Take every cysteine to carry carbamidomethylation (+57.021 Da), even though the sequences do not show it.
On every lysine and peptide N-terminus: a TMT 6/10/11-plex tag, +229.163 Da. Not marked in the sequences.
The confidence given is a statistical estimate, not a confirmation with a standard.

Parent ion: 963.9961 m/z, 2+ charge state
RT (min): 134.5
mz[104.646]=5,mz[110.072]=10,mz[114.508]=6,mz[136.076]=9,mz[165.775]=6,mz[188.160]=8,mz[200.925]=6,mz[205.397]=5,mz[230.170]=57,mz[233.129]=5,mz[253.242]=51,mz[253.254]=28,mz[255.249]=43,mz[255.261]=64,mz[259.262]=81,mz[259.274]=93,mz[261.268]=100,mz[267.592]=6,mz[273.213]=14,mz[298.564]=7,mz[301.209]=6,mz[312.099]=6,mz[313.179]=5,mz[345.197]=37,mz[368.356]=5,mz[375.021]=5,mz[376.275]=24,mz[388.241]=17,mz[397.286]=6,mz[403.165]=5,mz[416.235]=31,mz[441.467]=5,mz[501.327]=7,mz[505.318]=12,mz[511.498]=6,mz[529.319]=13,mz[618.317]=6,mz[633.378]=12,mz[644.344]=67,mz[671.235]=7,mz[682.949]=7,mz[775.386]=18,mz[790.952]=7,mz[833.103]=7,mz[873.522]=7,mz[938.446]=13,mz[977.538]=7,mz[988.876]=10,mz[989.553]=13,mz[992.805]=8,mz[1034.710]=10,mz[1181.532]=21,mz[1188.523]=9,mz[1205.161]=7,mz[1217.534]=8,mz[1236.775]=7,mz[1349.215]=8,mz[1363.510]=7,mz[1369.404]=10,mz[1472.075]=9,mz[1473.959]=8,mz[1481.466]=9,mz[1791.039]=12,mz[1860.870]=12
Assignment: DAIDMYNEIQEK
Certainty: very high
PTMs: only the fixed ones
Molecular formula: C78[13C]8H137N17[15N]2O28S
Source protein: Small ribosomal subunit protein mS39 (MGAL_10B016684, A0A8B6H645)
Location: 167-178
Species: Mytilus galloprovincialis
Observed mass: 1925.978 Da
Order not shown by the fragments: N7-E8
Ions assigned:
mz[104.646]=5 unknown,mz[110.072]=10 unknown,mz[114.508]=6 unknown,mz[136.076]=9 Imm-Y,mz[165.775]=6 unknown,mz[188.160]=8 unknown,mz[200.925]=6 unknown,mz[205.397]=5 unknown,mz[230.170]=57 intact tag,mz[233.129]=5 unknown,mz[253.242]=51 unknown,mz[253.254]=28 unknown,mz[255.249]=43 unknown,mz[255.261]=64 unknown,mz[259.262]=81 unknown,mz[259.274]=93 unknown,mz[261.268]=100 unknown,mz[267.592]=6 unknown,mz[273.213]=14 unknown,mz[298.564]=7 unknown,mz[301.209]=6 unknown,mz[312.099]=6 unknown,mz[313.179]=5 unknown,mz[345.197]=37 b1,mz[368.356]=5 unknown,mz[375.021]=5 unknown,mz[376.275]=24 y1,mz[388.241]=17 a2,mz[397.286]=6 unknown,mz[403.165]=5 unknown,mz[416.235]=31 b2,mz[441.467]=5 unknown,mz[501.327]=7 a3,mz[505.318]=12 y2,mz[511.498]=6 unknown,mz[529.319]=13 b3,mz[618.317]=6 unknown,mz[633.378]=12 y3,mz[644.344]=67 b4,mz[671.235]=7 unknown,mz[682.949]=7 unknown,mz[775.386]=18 b5,mz[790.952]=7 unknown,mz[833.103]=7 unknown,mz[873.522]=7 unknown,mz[938.446]=13 b6,mz[977.538]=7 unknown,mz[988.876]=10 unknown,mz[989.553]=13 y6,mz[992.805]=8 unknown,mz[1034.710]=10 unknown,mz[1181.532]=21 b8,mz[1188.523]=9 unknown,mz[1205.161]=7 unknown,mz[1217.534]=8 unknown,mz[1236.775]=7 unknown,mz[1349.215]=8 unknown,mz[1363.510]=7 unknown,mz[1369.404]=10 unknown,mz[1472.075]=9 unknown,mz[1473.959]=8 unknown,mz[1481.466]=9 unknown,mz[1791.039]=12 unknown,mz[1860.870]=12 unknown

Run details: Sample organism: Mytilus galloprovincialis. Conditions of this sample: material: oocytes; multiplexed conditions: seawater control, DMSO 1.5 M, ethylene glycol 1.5 M, each cryoprotectant with flash freezing or monitored slow freezing; fraction: 3. Proteins were subjected to digestion with trypsin. Which instrument? LTQ Orbitrap Elite.